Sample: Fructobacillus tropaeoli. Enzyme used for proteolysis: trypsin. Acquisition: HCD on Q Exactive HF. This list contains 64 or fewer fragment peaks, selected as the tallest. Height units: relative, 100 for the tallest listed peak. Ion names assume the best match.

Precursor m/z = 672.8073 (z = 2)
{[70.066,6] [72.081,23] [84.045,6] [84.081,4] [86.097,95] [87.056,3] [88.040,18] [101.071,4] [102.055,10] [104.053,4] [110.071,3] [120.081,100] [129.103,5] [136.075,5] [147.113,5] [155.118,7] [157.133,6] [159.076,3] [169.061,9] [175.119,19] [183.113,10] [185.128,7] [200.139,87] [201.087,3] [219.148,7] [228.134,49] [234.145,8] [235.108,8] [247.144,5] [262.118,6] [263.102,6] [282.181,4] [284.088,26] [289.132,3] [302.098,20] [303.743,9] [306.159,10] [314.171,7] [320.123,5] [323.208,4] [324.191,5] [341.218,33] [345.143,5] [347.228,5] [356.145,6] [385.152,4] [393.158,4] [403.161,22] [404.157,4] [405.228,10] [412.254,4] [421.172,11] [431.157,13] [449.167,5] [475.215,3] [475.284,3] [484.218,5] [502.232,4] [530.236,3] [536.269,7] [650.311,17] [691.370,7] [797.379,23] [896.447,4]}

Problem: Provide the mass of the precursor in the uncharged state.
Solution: Using (m/z − 1.00728) × 2, the mass is 1343.600 Da.

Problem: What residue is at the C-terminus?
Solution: R (arginine).

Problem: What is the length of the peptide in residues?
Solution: It contains 11 residues.

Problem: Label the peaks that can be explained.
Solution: 72.081 [imm. V]; 84.045 [imm. E-H2O]; 87.056 [imm. N]; 88.040 [imm. D]; 102.055 [a1]; 104.053 [imm. M]; 120.081 [imm. F]; 159.076 [a2]; 169.061 [b2-H2O]; 175.119 [y1]; 284.088 [b3-H2O]; 289.132 [y2-NH3]; 302.098 [b3]; 306.159 [y2]; 320.123 [int. GDF]; 393.158 [int. FNM]; 405.228 [y3]; 421.172 [a4]; 431.157 [b4-H2O]; 449.167 [b4]; 536.269 [y4]; 650.311 [y5]; 797.379 [y6]; 896.447 [y7]

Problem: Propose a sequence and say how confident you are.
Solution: EGDFVFNMVMR, 99%
Looks chimeric with: NLLAELSEQISK (2+), giving 147.113 [y1]; 228.134 [b2]; 234.145 [y2]; 341.218 [b3]; 347.228 [y3]; 412.254 [b4]; 475.284 [y4]